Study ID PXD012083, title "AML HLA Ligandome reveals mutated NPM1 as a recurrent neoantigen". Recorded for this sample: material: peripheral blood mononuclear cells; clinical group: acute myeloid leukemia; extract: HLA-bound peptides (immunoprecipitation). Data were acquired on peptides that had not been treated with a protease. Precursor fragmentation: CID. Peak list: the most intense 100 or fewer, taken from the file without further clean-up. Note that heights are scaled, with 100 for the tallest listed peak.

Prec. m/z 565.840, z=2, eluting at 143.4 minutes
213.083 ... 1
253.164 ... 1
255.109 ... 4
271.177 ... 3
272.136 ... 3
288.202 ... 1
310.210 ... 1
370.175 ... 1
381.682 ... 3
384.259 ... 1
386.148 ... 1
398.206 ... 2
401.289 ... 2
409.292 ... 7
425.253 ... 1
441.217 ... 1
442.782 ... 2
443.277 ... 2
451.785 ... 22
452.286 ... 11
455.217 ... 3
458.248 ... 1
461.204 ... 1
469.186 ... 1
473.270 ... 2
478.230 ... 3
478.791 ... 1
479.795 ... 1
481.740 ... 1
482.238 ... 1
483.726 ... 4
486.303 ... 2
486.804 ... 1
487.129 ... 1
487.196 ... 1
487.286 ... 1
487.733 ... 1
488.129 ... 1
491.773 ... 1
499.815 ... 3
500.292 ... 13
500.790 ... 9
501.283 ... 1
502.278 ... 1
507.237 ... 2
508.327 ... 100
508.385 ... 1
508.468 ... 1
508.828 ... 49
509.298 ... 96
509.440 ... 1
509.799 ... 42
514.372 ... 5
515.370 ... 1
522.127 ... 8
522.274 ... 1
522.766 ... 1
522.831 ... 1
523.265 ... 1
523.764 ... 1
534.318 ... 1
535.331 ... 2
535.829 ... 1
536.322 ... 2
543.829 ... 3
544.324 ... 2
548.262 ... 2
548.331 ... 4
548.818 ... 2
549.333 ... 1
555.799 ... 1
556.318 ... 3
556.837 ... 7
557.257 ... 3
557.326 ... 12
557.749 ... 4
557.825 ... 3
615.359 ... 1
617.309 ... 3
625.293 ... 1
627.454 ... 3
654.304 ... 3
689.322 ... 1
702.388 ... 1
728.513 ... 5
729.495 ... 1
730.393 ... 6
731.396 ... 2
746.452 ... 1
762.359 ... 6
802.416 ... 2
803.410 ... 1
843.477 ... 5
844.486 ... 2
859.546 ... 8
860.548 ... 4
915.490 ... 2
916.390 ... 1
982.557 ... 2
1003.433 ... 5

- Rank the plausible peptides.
    DRMTLLLRL (confident, 99%)

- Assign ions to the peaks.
  255.11: b_2-NH3, 271.18: y_2-NH3, 272.14: b_2, 288.20: y_2, 384.26: y_3-NH3, 386.15: b_3-NH3, 401.29: y_3, 487.20: b_4-NH3, 499.82: y_8-NH3^2+, 500.29: b_8^2+, 500.79: b_8^2+ M+1, 502.28: int(RMTL), 508.33: y_8^2+, 508.83: y_8^2+ M+1, 514.37: y_4, 515.37: y_4 M+1, 556.84: parent-H2O^2+, 557.33: parent-NH3^2+, 557.83: parent-NH3^2+ M+1, 617.31: b_5, 627.45: y_5, 730.39: b_6, 731.40: b_6 M+1, 843.48: b_7, 844.49: b_7 M+1, 859.55: y_7, 860.55: y_7 M+1, 982.56: b_8-NH3
Further peaks fit a co-eluting peptide: KSFDFHFGF/2 at m/z 566.27, with 370.18: y_3, 478.23: b_4, 507.24: y_4, 654.30: y_5, 762.36: b_6, 1003.43: y_8